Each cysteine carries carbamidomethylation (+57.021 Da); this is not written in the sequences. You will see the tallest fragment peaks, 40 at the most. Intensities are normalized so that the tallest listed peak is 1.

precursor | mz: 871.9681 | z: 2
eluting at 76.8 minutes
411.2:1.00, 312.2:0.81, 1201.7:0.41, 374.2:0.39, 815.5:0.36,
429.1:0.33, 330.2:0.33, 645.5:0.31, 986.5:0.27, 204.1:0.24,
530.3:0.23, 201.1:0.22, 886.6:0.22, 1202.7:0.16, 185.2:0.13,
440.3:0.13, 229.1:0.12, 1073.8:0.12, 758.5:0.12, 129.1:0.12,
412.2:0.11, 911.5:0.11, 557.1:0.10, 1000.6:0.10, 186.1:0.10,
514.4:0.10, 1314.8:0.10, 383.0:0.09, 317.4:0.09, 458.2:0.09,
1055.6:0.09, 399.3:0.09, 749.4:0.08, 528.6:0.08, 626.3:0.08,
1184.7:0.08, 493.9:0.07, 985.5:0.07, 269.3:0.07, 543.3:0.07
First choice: DLTVISNNAGIDGVGLGK (prob. 99%)
PTMs: none
Molecular formula: C74H127N21O27
Precursor error: +0.4 ppm
Matched intensity: 80%
Bond coverage: 13 of 17
Observed mass: 1741.922 Da
Residues whose order the peaks leave open: D1-L2, S6-N7, G13-V14, G17-K18
Peak annotations: 204.1 y2; 317.4 y3; 374.2 y4; 530.3 y6; 645.5 y7; 758.5 y8; 815.5 y9; 886.6 y10; 1000.6 y11; 1201.7 y13; 1314.8 y14; 229.1 b2; 330.2 b3; 429.1 b4; 985.5 b10; 129.1 y1-H2O; 399.3 y9-H2O++; 1184.7 y13-NH3; 312.2 b3-H2O; 411.2 b4-H2O; 911.5 b9-NH3; 201.1 a2; 514.4 a5; 412.2 b4-H2O iso1; 1202.7 y13 iso1

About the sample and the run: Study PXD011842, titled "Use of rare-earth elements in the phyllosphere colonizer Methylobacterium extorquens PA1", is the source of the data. The sample material stems from Methylorubrum extorquens PA1. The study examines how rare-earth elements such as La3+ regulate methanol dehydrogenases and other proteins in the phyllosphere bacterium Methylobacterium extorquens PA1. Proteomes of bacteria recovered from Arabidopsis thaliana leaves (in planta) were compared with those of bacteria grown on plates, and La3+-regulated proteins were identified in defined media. Sample conditions: strain: PA1; material: bacterial cells. Proteolysis was carried out with trypsin. Fragmentation by HCD; spectra measured on Orbitrap Fusion. Fragment m/z values are accurate only to about 0.5.